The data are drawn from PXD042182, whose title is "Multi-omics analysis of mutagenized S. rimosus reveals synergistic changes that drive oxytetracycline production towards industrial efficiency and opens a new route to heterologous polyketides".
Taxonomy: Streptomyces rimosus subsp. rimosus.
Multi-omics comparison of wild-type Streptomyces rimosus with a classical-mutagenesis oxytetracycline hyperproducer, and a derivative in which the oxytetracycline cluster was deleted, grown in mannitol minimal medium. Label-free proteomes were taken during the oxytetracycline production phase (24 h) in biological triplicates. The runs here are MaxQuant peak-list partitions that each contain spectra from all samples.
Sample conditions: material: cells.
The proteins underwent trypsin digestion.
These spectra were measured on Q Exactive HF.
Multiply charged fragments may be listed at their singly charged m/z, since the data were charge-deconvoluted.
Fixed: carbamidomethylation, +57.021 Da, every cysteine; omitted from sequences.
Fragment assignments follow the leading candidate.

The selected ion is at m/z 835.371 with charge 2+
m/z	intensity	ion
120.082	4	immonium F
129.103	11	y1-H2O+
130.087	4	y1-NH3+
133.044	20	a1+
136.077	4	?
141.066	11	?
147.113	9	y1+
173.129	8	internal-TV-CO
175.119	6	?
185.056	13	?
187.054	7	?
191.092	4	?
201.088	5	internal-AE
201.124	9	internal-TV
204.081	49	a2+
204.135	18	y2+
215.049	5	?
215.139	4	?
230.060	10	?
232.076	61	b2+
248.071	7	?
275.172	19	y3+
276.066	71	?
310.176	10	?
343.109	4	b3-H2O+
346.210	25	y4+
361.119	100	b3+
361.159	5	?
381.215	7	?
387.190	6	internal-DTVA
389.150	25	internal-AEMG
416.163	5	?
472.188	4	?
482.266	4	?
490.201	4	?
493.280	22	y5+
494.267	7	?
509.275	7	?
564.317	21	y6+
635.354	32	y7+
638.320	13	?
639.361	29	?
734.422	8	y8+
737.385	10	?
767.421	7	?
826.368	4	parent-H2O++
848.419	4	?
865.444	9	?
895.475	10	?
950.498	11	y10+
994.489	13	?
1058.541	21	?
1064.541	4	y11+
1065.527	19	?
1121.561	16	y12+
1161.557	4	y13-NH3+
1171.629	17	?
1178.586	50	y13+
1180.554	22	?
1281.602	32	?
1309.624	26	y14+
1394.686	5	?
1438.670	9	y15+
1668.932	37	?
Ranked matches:
1. CAEMGGNDTVAAFAAGK (confidence 99%)
PTMs: only the fixed ones | Calculated mass: 1668.7236 Da | Bonds covered: 14 of 16 | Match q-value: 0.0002 | Residues whose order the peaks leave open: C1-A2, D8-T9